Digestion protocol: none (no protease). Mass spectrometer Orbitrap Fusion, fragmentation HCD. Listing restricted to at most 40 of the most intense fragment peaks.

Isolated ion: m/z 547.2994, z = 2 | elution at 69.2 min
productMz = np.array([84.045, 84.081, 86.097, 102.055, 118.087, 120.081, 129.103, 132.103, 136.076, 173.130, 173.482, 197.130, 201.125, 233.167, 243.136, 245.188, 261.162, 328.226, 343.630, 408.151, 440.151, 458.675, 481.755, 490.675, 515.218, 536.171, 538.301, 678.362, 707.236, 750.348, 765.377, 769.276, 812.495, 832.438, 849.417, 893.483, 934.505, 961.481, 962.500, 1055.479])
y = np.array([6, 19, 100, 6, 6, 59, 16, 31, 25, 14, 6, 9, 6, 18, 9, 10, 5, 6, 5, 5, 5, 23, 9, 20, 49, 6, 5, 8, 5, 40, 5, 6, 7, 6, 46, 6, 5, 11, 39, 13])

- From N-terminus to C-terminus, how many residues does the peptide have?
  The peptide has 9 residues.

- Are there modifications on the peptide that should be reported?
  No reportable modification.

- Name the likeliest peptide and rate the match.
    SLYRDDVLI, probability 98%

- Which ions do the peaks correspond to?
  86.097 = imm(L/I), 132.103 = y1, 136.076 = imm(Y), 173.130 = a2, 201.125 = b2, 245.188 = y2, 481.755 = b8++, 538.301 = p-H2O++, 750.348 = b6, 849.417 = b7, 893.483 = y7, 934.505 = a8, 962.500 = b8

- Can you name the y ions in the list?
  y1, y2 and y7.

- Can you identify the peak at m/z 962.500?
  The signal at m/z 962.500 is annotated b8: the first 8 residues (SLYRDDVL), charge 1+.

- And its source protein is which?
  Germ cell-less protein-like 1 (GMCL1, Q96IK5), residues 168 to 176 (other genes whose proteins hold it: 1).

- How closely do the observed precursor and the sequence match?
  Compared with the calculated m/z (547.2980), the error amounts to +2.5 ppm.